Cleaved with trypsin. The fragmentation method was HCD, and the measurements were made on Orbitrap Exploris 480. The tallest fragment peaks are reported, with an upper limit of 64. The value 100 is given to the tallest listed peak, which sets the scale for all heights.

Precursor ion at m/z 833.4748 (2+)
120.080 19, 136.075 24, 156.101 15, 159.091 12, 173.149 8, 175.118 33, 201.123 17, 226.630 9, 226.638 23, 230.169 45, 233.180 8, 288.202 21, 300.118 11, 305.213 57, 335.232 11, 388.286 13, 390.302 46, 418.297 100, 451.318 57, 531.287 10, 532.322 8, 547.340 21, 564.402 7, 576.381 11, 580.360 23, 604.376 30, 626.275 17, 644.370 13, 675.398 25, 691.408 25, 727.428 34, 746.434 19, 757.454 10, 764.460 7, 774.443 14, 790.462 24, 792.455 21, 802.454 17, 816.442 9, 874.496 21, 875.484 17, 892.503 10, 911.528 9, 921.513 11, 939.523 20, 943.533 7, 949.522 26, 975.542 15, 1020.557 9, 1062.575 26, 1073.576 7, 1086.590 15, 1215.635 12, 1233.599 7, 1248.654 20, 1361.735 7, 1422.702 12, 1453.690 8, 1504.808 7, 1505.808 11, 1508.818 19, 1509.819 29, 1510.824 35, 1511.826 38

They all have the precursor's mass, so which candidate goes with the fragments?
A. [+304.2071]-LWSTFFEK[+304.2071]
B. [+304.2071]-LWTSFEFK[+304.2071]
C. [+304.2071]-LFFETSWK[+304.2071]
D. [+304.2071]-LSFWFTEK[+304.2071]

A, sequence [+304.2071]-LWSTFFEK[+304.2071]. Per candidate, the matched b and y ions number 14 for A, 10 for B, 4 for C and 6 for D.

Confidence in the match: 0.99
Marked peaks:
* 451.318 = y1
* 580.360 = y2
* 727.428 = y3
* 874.496 = y4
* 975.542 = y5
* 1062.575 = y6
* 1248.654 = y7
* 418.297 = b1
* 604.376 = b2
* 691.408 = b3
* 792.455 = b4
* 939.523 = b5
* 1086.590 = b6
* 1215.635 = b7
* 774.443 = b4-H2O
* 921.513 = b5-H2O
* 390.302 = a1
* 576.381 = a2
* 764.460 = a4
* 911.528 = a5
* 120.080 = imm. F
* 159.091 = imm. W
* 305.213 = whole tag